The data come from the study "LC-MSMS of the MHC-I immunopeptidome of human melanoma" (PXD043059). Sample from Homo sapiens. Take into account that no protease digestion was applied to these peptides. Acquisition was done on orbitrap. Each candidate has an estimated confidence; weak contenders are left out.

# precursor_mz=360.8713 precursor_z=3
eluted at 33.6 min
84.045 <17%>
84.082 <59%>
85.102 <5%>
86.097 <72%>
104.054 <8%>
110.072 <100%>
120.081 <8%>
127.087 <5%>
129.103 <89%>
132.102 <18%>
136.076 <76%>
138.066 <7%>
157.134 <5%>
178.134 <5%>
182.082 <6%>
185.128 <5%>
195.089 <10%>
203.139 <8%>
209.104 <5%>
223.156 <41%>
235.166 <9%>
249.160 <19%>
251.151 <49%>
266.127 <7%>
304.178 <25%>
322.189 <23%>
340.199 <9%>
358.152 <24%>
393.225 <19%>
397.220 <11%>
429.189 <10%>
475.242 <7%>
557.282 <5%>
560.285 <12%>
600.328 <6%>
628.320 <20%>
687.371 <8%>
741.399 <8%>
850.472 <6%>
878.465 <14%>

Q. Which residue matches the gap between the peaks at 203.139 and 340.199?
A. Here the gap is 137.060, a match for histidine (H) with its residue mass of 137.059.

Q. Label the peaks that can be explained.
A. 132.102 [y1], 203.139 [y2], 340.199 [y3], 397.220 [y4], 560.285 [y5], 251.151 [b2], 322.189 [b3], 393.225 [b4], 741.399 [b7], 878.465 [b8], 185.128 [y2-H2O], 304.178 [b3-H2O], 223.156 [a2], 850.472 [a8], 195.089 [int GH], 209.104 [int HA], 266.127 [int GHA], 358.152 [int YGH], 429.189 [int YGHA], 84.082 [Imm-K-NH3], 86.097 [Imm-L/I], 110.072 [Imm-H], 136.076 [Imm-Y]

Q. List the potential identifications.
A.
* HLAAKYGHAL | 0.99

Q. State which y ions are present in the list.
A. y1, y2, y3, y4 and y5.

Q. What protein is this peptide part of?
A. Uveal autoantigen with coiled-coil domains and ankyrin repeats (UACA, Q9BZF9), residues 106 to 115.

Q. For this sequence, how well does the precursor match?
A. m/z (calc) = 360.8698; error = +4.1 ppm.